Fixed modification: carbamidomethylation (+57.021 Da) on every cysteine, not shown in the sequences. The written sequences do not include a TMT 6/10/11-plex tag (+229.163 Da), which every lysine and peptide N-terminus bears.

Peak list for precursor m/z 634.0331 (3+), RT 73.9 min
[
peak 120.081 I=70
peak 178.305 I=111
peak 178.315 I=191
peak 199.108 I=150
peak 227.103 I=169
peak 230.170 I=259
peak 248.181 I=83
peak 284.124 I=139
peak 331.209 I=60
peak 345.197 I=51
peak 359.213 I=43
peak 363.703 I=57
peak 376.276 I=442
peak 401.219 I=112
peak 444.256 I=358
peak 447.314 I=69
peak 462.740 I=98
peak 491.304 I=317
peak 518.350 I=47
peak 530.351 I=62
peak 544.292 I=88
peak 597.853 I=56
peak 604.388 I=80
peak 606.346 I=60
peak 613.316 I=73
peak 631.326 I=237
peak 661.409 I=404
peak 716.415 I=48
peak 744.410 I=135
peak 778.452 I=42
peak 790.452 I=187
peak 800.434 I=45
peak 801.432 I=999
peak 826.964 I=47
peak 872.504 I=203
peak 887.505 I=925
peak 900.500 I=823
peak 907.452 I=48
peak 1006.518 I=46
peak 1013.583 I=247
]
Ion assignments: 801.432: b6 | 887.505: y6 | 900.500: b7 | 376.276: y1 | 661.409: y4 | 444.256: y6(2+) | 491.304: y2 | 230.170: cleaved tag | 1013.583: b8 | 631.326: b4 | 872.504: a7 | 790.452: y5 | 227.103: PE internal | 199.108: PE-CO internal | 284.124: PEG internal | 744.410: b5 | 544.292: b3 | 604.388: y3 | 613.316: b4-H2O | 331.209: y4(2+) | 716.415: a5 | 359.213: b1
Call: EGQSIGVIPEGIDK (0.99)
Modified residues: only the fixed ones | Calculated mass: 1899.0719 Da | Error: +2.9 ppm | Explained intensity: 83% | Backbone bonds with an ion: 12 of 13 | Precursor neutral mass: 1899.077 Da

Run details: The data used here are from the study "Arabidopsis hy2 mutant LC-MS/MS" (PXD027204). The biological source of the sample is Arabidopsis thaliana. The sample: strain: Col-4; material: seedlings; genotype: wild type; medium: half-strength Murashige and Skoog, 1% sucrose, agar; fraction: 5. Digestion of the proteins employed trypsin. Note that the data were acquired on Orbitrap Fusion Lumos with HCD fragmentation.